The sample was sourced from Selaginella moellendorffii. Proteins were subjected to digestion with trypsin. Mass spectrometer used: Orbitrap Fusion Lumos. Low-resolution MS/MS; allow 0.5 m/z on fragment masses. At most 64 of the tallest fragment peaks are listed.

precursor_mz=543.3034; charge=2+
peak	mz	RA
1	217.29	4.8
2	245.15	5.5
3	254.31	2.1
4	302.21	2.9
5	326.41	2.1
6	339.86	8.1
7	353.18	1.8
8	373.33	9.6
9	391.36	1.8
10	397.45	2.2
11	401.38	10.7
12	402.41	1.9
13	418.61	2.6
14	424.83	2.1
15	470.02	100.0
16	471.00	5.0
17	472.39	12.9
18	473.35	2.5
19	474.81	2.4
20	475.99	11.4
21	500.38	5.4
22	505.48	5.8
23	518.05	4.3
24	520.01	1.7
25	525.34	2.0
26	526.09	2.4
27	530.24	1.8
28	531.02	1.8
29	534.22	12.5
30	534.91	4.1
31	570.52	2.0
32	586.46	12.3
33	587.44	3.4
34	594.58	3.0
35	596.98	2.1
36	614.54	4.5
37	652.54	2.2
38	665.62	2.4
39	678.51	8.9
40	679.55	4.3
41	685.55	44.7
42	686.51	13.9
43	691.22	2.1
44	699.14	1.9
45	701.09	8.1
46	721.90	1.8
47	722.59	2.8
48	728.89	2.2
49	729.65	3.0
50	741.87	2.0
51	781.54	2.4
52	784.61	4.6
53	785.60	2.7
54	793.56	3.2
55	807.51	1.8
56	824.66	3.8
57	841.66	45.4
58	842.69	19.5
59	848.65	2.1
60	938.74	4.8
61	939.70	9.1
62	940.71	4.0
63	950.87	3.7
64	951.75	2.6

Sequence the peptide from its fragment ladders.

Since the precursor at m/z 543.3034 has charge 2+, its neutral mass is 1084.592 Da.

We read the y series from the C-terminus, starting from water plus a proton (19.018):
y 472.39: +453.37 = unidentified residues
y 586.46: +114.07 = N
y 685.55: +99.09 = V
y 784.61: +99.06 = V
y 841.66: +57.05 = G
y 938.74: +97.08 = P
From: last y ion; to: whole peptide (MH+); difference: 146.86 = F

b series read N-terminus first; origin at a proton (1.007):
b 302.21: +301.20 = possibly D + W
b 401.38: +99.17 = V
b 500.38: +99.00 = V
b 614.54: +114.16 = N
b 824.66: +210.12 = possibly L/I + P
b 939.70: +115.04 = D
Subtract the last b ion from the whole peptide (MH+, less water): 127.89 = K/Q

The steps fix FPGVVN<gap 210.12>D(K/Q), where a mass stands for residues that they leave open.

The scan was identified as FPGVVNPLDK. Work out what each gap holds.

Gap 210.12 -> PL (210.137)
The peptide's calculated mass is 1084.592 Da.

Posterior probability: 99%
Ions assigned: 217.29 [a2], 302.21 [b3], 373.33 [a4], 401.38 [b4], 402.41 [b4 13C], 470.02 [y9 2+], 472.39 [y4], 473.35 [y4 13C], 500.38 [b5], 534.22 [p-H2O 2+], 586.46 [y5], 587.44 [y5 13C], 614.54 [b6], 685.55 [y6], 686.51 [y6 13C], 784.61 [y7], 785.60 [y7 13C], 824.66 [b8], 841.66 [y8], 842.69 [y8 13C], 938.74 [y9], 939.70 [b9], 940.71 [b9 13C]